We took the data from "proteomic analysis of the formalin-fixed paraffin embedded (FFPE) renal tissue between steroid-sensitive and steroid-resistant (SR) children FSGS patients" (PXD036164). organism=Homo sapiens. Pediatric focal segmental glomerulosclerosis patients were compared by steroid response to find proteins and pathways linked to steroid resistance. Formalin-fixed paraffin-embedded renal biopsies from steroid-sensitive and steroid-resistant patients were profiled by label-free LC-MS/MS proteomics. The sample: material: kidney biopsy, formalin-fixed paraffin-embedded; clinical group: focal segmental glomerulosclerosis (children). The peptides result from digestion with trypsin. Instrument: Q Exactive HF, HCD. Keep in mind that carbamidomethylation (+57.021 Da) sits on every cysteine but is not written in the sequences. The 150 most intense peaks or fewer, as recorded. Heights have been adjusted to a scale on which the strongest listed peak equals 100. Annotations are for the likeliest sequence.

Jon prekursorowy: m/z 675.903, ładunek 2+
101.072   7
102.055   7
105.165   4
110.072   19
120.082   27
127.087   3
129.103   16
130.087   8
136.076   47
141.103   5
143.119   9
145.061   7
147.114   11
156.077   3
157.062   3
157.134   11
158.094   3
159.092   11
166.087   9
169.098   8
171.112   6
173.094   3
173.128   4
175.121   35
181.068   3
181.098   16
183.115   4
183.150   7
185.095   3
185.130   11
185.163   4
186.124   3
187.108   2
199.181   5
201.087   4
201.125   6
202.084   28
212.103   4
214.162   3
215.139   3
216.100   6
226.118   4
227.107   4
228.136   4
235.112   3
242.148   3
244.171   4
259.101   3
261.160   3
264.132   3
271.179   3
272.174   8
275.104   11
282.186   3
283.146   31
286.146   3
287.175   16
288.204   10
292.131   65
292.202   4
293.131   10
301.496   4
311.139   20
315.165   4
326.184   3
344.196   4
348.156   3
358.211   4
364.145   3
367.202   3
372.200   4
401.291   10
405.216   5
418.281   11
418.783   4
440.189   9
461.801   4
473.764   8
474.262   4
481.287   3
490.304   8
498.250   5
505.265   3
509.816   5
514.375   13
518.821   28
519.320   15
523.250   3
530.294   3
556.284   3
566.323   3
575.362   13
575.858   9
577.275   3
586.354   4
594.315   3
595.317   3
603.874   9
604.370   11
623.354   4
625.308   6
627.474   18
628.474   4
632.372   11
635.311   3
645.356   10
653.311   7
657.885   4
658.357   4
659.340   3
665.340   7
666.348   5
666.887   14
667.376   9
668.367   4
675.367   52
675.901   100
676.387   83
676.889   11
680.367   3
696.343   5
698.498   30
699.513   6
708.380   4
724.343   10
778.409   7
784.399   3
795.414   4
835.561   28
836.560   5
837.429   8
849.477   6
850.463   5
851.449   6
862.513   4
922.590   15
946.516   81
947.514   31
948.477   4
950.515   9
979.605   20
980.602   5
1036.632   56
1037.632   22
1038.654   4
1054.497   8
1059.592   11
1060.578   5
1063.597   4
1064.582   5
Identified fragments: y1 +R 175.12, y2 +L 288.20, y3 +L 401.29, y4 +L 514.38, y6 +AL 698.50, y7 +H 835.56, y7(2+) 418.28, y8 +S 922.59, y8(2+) 461.80, y9 +G 979.61, y9(2+) 490.30, y10 +G 1036.63, y10(2+) 518.82, y11(2+) +L 575.36, y12(2+) +G 603.87, b2 +SG 145.06, b3 +G 202.08, b4 +L 315.17, b8 653.31, b9 +A 724.34, b10 +L 837.43, b11 +L 950.52, b12 +L 1063.60, y1-NH3 158.09, y2-NH3 271.18, y10-H2O(2+) 509.82, a4 287.18, a8 625.31, a9 696.34, p-H2O(2+) 666.89, p(2+) 675.90, int GGL 228.14, immonium H 110.07, y7(2+) M+1 418.78, y10(2+) M+1 519.32, y12(2+) M+1 604.37, y7 M+1 836.56, y9 M+1 980.60, y10 M+1 1037.63
Peptide matches: {"SGGLGGSHALLLLR": 0.99}
Mods: none
Backbone bonds with an ion: 12 of 13
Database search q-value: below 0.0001
Protein: Leucine-rich PPR motif-containing protein, mitochondrial (LRPPRC, P42704)
Protein's organism: Homo sapiens
Precursor neutral mass: 1349.791 Da
Order taken from the database: S1-G2